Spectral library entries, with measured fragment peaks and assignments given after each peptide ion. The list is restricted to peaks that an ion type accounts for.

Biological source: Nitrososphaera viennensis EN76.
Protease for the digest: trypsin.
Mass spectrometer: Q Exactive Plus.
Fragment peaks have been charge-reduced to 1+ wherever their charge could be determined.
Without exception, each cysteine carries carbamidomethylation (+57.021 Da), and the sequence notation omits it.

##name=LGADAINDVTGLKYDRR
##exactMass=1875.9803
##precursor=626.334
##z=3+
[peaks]
* 1763.902 -> 100.0 (y16)
* 171.113 -> 53.5 (b2)
* 1336.696 -> 51.4 (y11)
* 1635.848 -> 48.6 (y14)
* 1520.817 -> 46.8 (y13)
* 1449.785 -> 43.5 (y12)
* 1706.886 -> 38.4 (y15)
* 331.220 -> 30.7 (y2)
* 175.119 -> 17.9 (y1)
* 1107.629 -> 17.7 (y9)
* 242.149 -> 10.3 (b3)
* 143.118 -> 9.9 (a2)
* 315.130 -> 9.2 (int(GADA))
* 428.214 -> 8.9 (b5)
* 1745.884 -> 8.8 (y16-H2O)
* 357.178 -> 5.9 (b4)
* 400.218 -> 4.6 (a5)
* 129.065 -> 3.3 (int(GA))
* 136.075 -> 3.2 (Imm-Y)
* 187.072 -> 3.1 (int(AD))
* 244.092 -> 3.0 (int(GAD))
* 166.114 -> 2.2 (y2++)
* 339.167 -> 1.9 (b4-H2O)
* 611.835 -> 1.4 (y10++)
* 159.077 -> 1.4 (int(TG))
P(correct): 99%

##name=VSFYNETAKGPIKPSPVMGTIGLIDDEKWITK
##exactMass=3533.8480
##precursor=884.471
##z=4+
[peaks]
* 1147.602 -> 100.0 (y9)
* 1034.518 -> 87.7 (y8)
* 1317.711 -> 69.4 (y11)
* 2100.104 -> 62.7 (y19)
* 316.165 -> 42.9 (b3-H2O)
* 1307.662 -> 35.3 (b12)
* 248.161 -> 31.3 (y2)
* 1916.010 -> 23.3 (y17)
* 547.323 -> 20.7 (y4)
* 1260.685 -> 15.3 (y10)
* 2105.085 -> 13.8 (b20)
* 1138.089 -> 12.0 (b22++)
* 804.460 -> 11.8 (y6)
* 361.244 -> 11.2 (y3)
* 919.484 -> 10.8 (y7)
* 1430.783 -> 10.5 (y12)
* 1435.760 -> 10.1 (b13)
* 1044.532 -> 7.3 (b20-NH3++)
* 1002.523 -> 6.5 (b19++)
* 381.214 -> 6.5 (int(PSPV))
* 860.953 -> 6.2 (y15++ iso1)
* 1016.511 -> 6.0 (y8-H2O)
* 334.175 -> 5.9 (b3)
* 398.170 -> 5.7 (int(SFY))
* 675.417 -> 5.7 (y5)
* 1002.036 -> 5.3 (y18++)
* 469.247 -> 5.2 (a4)
* 1067.891 -> 5.2 (y29+++)
* 794.935 -> 5.0 (y14++)
* 1588.839 -> 4.7 (y14)
* 1097.545 -> 4.5 (b10)
* 244.092 -> 4.5 (int(NE))
* 497.242 -> 4.2 (b4)
* 860.459 -> 4.0 (y15++)
* 396.261 -> 4.0 (int(KGPI))
* 912.399 -> 3.7 (b8)
* 1194.653 -> 3.6 (b23++)
* 342.201 -> 3.6 (int(LID))
* 557.305 -> 3.4 (int(EKWI))
* 1299.709 -> 3.2 (y11-H2O)
* 278.113 -> 3.1 (int(YN))
P(correct): 99%

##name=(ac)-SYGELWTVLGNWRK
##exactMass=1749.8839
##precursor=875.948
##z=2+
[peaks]
* 350.135 -> 100.0 (b3)
* 973.553 -> 98.4 (y8)
* 479.178 -> 79.1 (b4)
* 1159.634 -> 72.9 (y9)
* 660.359 -> 50.3 (y5)
* 136.076 -> 45.5 (Imm-Y)
* 773.441 -> 43.6 (y6)
* 872.507 -> 33.0 (y7)
* 1750.892 -> 31.0 (precursor)
* 275.102 -> 30.8 (b2-H2O)
* 592.262 -> 23.9 (b5)
* 1272.724 -> 22.5 (y10)
* 187.071 -> 11.5 (int(GE))
* 778.342 -> 9.1 (b6)
* 293.113 -> 7.5 (b2)
* 461.166 -> 5.9 (b4-H2O)
* 489.294 -> 5.5 (y3)
* 861.378 -> 4.8 (b7-H2O)
* 221.092 -> 3.9 (int(YG))
* 159.091 -> 3.7 (Imm-W)
* 879.381 -> 3.3 (b7)
* 129.103 -> 2.9 (y1-H2O)
P(correct): 99%